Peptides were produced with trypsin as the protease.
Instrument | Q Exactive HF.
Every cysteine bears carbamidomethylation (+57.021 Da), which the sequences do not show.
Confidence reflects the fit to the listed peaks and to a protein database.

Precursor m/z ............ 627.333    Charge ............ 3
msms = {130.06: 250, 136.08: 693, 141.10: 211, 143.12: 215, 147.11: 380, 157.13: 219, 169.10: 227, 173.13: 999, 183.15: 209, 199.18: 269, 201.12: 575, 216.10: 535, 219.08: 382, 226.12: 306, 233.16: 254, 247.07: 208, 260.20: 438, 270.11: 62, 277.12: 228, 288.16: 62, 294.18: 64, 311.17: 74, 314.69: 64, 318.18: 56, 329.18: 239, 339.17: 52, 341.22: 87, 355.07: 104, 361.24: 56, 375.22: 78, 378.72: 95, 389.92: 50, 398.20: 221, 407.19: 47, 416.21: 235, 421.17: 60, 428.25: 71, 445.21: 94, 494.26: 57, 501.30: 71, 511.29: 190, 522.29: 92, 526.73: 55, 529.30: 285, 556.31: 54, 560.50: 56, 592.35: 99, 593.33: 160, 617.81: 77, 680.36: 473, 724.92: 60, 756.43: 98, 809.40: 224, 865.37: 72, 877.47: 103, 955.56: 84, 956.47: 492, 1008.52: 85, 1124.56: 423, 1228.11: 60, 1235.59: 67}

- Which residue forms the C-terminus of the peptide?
  K (lysine).

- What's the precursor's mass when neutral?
  Evaluating 3 × (m/z − 1.00728) gives 1878.977 Da.

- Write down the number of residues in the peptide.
  The peptide has 17 residues.

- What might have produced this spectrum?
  {"SLSQIVQPAFESAFDLK": 0.99}

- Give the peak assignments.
  int(PA-CO) 141.10; y1 147.11; int(PA) 169.10; a2 173.13; b2 201.12; int(SQ) 216.10; int(QP) 226.12; y2 260.20; int(FE) 277.12; b3 288.16; int(LSQ-H2O) 311.17; int(LSQ) 329.18; int(QIV) 341.22; y3 375.22; b4-H2O 398.20; b4 416.21; int(SAFD) 421.17; int(SQIV) 428.25; int(PAFE) 445.21; a5 501.30; b5-H2O 511.29; y4 522.29; b5 529.30; y5 593.33; y11-H2O++ 617.81; y6 680.36; b7 756.43; y7 809.40; y8 956.47; y10 1124.56; y11-NH3 1235.59

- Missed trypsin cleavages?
  Missed sites: 0.